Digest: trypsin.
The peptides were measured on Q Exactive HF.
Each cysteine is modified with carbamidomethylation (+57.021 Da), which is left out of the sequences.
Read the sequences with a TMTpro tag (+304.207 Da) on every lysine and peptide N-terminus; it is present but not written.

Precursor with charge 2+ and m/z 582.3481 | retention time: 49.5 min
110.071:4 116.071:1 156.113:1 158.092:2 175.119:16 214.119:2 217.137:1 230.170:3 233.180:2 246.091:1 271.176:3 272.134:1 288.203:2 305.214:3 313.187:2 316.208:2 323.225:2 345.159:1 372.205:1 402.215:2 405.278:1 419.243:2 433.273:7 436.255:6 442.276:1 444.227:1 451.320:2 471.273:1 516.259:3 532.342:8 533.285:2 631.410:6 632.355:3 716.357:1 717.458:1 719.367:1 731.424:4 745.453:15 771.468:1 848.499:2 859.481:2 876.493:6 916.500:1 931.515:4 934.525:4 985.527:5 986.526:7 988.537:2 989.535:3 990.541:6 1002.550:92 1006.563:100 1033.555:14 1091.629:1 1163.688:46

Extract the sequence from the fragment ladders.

Precursor record: m/z 582.3481 | charge 2+ | neutral mass 1162.682 Da.

y ladder as read from the C-terminus, with water plus a proton (19.018) as the base:
y1 175.119: +156.101 = R
y2 288.203: +113.084 = L/I
y3 419.243: +131.040 = M
y4 533.285: +114.042 = N
y5 632.355: +99.070 = V
y6 731.424: +99.069 = V
Delta (MH+ - last y): 432.26 = Q with the terminal +304.21

With a proton (1.007) as the starting point, the b ladder from the N-terminus reads:
b1 433.273: +432.266 = Q with the terminal +304.21
b2 532.342: +99.069 = V
b3 631.410: +99.068 = V
b4 745.453: +114.043 = N
b5 876.493: +131.040 = M
Remainder from the last b ion to MH+ minus water: 269.19 = maybe L/I + R; order not shown

The sequence assigned to this spectrum is QVVNMIR, and its computed mass is 1162.682 Da. The mass differences alone cannot distinguish L from I.

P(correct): 0.99
Labelled peaks: y1-NH3+ (158.092); y1+ (175.119); y2-NH3+ (271.176); y2+ (288.203); tag ion (305.214); int. VVN (313.187); int. VNM (345.159); y3-NH3+ (402.215); a1+ (405.278); y3+ (419.243); b1+ (433.273); int. VVNM (444.227); y4-NH3+ (516.259); b2+ (532.342); y4+ (533.285); b3+ (631.410); y5+ (632.355); a4+ (717.458); y6+ (731.424); b4+ (745.453); a5+ (848.499); b5+ (876.493); prec+ (1163.688)